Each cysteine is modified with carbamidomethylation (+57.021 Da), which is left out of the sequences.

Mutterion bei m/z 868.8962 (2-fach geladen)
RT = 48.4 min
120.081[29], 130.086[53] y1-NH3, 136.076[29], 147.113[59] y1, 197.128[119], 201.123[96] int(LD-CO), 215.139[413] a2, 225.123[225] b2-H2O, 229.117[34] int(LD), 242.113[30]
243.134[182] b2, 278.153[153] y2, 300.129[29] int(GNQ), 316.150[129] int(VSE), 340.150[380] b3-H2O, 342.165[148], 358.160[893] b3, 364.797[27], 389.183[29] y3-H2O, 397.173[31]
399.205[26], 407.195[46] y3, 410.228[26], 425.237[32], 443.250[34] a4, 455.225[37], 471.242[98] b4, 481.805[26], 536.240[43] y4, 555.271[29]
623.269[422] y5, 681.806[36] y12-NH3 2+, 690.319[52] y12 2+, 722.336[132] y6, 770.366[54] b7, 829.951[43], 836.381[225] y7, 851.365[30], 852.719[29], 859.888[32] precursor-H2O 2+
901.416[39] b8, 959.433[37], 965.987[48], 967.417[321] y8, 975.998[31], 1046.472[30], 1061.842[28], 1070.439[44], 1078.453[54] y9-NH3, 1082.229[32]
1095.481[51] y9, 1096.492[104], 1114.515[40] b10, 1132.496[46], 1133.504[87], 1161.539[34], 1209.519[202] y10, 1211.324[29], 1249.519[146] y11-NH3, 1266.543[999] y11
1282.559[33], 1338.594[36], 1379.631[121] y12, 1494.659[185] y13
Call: [+42.0106]-SLDIGNQMNVSEEMK
Certainty: 0.99
Precursor error: +1.2 ppm
Share of listed intensity explained: 82%
Neutral mass: 1735.778 Da

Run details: The sample under study is from Homo sapiens. SILAC-labelled A549 cells stimulated with TNF-alpha; tryptic digests enriched for phosphopeptides (TiO2) or diGly peptides (anti-K-GG, SCX fractions); FLAG-TNF receptor complex pull-downs separated by SDS-PAGE with in-gel digestion; LC-MS/MS on Q Exactive. Sample details: strain: A549; material: cells; treatment: TNF-alpha; extract: FLAG-TNF receptor complex pull-down, in-gel digestion; method: SILAC labelling; fraction: 3. Digestion: trypsin. Fragmentation: HCD.